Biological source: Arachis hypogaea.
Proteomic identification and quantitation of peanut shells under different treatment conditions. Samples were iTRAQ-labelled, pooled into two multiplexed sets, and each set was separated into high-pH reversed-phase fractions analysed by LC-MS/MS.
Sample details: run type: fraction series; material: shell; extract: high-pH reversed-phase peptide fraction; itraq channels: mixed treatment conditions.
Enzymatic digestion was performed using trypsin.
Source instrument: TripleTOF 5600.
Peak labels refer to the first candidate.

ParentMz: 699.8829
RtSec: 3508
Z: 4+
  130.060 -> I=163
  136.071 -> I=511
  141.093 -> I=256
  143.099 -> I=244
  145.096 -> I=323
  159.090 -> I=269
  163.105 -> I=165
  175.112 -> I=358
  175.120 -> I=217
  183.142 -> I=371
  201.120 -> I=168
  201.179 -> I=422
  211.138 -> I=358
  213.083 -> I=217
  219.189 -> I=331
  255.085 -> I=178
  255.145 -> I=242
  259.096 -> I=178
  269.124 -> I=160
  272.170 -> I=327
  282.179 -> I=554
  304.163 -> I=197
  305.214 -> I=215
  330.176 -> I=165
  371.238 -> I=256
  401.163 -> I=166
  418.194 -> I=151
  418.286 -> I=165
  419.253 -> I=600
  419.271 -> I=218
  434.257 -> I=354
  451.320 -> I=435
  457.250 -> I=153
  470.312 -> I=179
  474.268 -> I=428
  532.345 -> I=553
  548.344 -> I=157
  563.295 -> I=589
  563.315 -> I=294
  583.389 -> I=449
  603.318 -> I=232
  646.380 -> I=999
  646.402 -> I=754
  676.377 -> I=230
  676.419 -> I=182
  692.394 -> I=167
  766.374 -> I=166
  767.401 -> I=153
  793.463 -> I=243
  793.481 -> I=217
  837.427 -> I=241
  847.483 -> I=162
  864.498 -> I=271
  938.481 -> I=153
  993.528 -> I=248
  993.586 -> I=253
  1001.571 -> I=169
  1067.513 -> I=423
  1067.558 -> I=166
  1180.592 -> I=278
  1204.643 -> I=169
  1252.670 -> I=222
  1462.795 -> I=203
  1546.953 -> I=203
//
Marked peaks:
175.120	y1
304.163	y2
305.214	intact tag
419.253	b1
457.250	y4-NH3
474.268	y4
532.345	b2
603.318	y5
646.380	b3
766.374	y6
793.463	b4
837.427	y7
847.483	b5-NH3
864.498	b5
938.481	y8
993.528	b6
1067.513	y9
1067.558	y20-NH3++
1180.592	y10
1204.643	b9-H2O
Suggested sequence: (itraq8)-NLNFAEAASLPLAIETAYEGLER
Conf.: very high
Modifications: an iTRAQ 8-plex tag on the N-terminus
Formula: C118[13C]7H198N31[15N]O40
Precursor mass error: +13.5 ppm
Backbone bonds with an ion: 15 of 22
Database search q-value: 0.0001
Observed mass: 2795.502 Da
Residues whose order the peaks leave open: A7-A13, G20-L21